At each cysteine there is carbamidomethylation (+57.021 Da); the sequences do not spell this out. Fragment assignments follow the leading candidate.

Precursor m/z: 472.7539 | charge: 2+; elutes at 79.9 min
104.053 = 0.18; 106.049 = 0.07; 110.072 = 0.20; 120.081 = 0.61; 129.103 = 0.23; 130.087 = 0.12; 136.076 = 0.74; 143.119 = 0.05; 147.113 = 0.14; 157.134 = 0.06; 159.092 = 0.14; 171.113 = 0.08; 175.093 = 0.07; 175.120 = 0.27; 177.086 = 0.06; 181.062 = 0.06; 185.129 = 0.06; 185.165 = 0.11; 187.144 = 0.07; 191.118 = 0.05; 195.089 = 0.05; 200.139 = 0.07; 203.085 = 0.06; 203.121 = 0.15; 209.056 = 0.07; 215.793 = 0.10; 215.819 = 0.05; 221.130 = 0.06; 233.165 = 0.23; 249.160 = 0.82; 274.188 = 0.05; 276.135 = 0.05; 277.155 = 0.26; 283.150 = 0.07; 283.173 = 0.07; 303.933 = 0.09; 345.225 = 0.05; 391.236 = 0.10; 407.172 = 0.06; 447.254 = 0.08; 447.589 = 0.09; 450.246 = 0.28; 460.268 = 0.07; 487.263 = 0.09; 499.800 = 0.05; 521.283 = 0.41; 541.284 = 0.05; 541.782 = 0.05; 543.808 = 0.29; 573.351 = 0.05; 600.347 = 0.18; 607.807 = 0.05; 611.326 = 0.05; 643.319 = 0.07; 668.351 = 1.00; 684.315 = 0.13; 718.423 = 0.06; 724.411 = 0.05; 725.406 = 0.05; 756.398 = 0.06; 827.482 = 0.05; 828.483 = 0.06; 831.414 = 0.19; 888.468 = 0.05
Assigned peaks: 175.120 y(1) +R, 450.246 y(4) +GFA, 521.283 y(5) +A, 668.351 y(6) +F, 831.414 y(7) +Y, 277.155 b(2) +LY, 249.160 a(2), 276.135 internal FAG, 120.081 F immonium, 136.076 Y immonium
Match: LYFAGFAR - 0.99
Calculated mass: 943.4916 Da | Precursor error: +1.8 ppm | Intensity explained: 49% | Bonds covered: 5 of 7 | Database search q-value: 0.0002 | Organism: Mus musculus

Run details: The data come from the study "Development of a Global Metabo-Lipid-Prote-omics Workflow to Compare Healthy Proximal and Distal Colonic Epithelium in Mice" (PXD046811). Sample source (organism): Mus musculus. Experimental condition: genotype: wild type; health: healthy. The digestion used trypsin. How were the spectra acquired? On Q Exactive HF-X, using HCD.